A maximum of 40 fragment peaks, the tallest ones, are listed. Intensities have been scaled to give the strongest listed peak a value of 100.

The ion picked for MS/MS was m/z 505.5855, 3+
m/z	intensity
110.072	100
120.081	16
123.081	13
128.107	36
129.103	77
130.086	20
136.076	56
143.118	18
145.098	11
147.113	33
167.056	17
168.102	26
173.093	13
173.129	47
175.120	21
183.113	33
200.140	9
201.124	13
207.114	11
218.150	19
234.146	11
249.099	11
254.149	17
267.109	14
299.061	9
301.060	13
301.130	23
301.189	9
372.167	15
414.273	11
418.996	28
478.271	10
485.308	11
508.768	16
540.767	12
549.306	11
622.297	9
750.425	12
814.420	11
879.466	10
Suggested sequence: VTAYHEAGHALM(+15.99)AK (99%)
Modified residues: oxidation on M12; Theoretical neutral mass: 1513.7347 Da; Intensity explained: 74%; Bond coverage: 8 of 13
Identified fragments:
147.113: y1
218.150: y2
478.271: y4
549.306: y5
814.420: y8
540.767: y10++
622.297: y11++
201.124: b2
129.103: y1-H2O
130.086: y1-NH3
200.140: y2-H2O
301.189: y3-CH4SO
414.273: y4-CH4SO
485.308: y5-CH4SO
750.425: y8-CH4SO
879.466: y9-CH4SO
508.768: y10-CH4SO++
183.113: b2-H2O
254.149: b3-H2O
173.129: a2
145.098: int(TA-CO)
173.093: int(TA)
249.099: int(HE-H2O)
267.109: int(HE)
301.130: int(YH)
372.167: int(AYH)
110.072: Imm-H
136.076: Imm-Y

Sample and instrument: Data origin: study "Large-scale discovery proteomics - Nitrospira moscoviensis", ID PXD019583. The sample was obtained from Nitrospira moscoviensis. Conditions of this sample: strain: M-1; genome: NZ_CP011801.1; material: cells; medium: NOB mineral salts medium with nitrite; setting: membrane bioreactor, steady state; extract: membrane protein fraction (DDM solubilised). Enzyme used for proteolysis: trypsin. The mass spectrometer was Q Exactive.